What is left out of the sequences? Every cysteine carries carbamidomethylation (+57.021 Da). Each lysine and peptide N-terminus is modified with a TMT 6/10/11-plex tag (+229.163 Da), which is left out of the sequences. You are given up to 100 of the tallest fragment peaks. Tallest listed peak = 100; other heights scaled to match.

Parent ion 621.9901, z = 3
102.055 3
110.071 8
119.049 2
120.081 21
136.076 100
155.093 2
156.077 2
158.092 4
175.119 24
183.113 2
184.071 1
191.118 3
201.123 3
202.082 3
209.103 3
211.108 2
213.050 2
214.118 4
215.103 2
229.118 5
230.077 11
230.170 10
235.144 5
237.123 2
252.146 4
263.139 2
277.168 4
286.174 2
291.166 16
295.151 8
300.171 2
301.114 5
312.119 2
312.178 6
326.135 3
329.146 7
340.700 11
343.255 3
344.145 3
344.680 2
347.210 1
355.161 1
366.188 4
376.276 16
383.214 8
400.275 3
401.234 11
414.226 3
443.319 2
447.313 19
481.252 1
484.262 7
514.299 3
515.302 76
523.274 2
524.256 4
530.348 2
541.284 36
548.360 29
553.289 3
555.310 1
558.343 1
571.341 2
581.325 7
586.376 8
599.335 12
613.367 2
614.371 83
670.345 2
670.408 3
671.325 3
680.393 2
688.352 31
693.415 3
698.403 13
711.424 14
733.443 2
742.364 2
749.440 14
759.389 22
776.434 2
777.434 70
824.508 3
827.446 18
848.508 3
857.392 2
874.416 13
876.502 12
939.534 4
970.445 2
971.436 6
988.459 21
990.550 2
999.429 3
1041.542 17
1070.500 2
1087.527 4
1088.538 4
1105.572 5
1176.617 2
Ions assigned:
175.12: y1
312.18: y2
383.21: y3
484.26: y4
541.28: y5
688.35: y6
344.68: y6++
759.39: y7
874.42: y8
988.46: y9
1087.53: y10
343.26: b1
400.28: b2
515.30: b3
614.37: b4
777.43: b5
876.50: b6
990.55: b7
1105.57: b8
1176.62: b9
158.09: y1-NH3
295.15: y2-NH3
366.19: y3-NH3
523.27: y5-H2O
524.26: y5-NH3
670.35: y6-H2O
671.33: y6-NH3
742.36: y7-NH3
857.39: y8-NH3
970.45: y9-H2O
971.44: y9-NH3
1070.50: y10-NH3
1088.54: b8-NH3
586.38: a4
749.44: a5
848.51: a6
202.08: int ND-CO
209.10: int AH
214.12: int VN
215.10: int DV
230.08: int ND
235.14: int VY-CO
263.14: int VY
301.11: int NDA
329.15: int VND
110.07: imm. H
120.08: imm. F
136.08: imm. Y
230.17: tag ion
Rank 1: LGDVYVNDAFGTAHR (prob. 0.99)
Calculated mass: 1862.9478 Da; Backbone bonds with an ion: 14 of 14; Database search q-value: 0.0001; Precursor neutral mass: 1862.948 Da; Stretches of unproven order: none

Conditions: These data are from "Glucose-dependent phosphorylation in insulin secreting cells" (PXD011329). Origin (species): Rattus norvegicus. enzyme=trypsin. Analysis was carried out on LTQ Orbitrap Elite.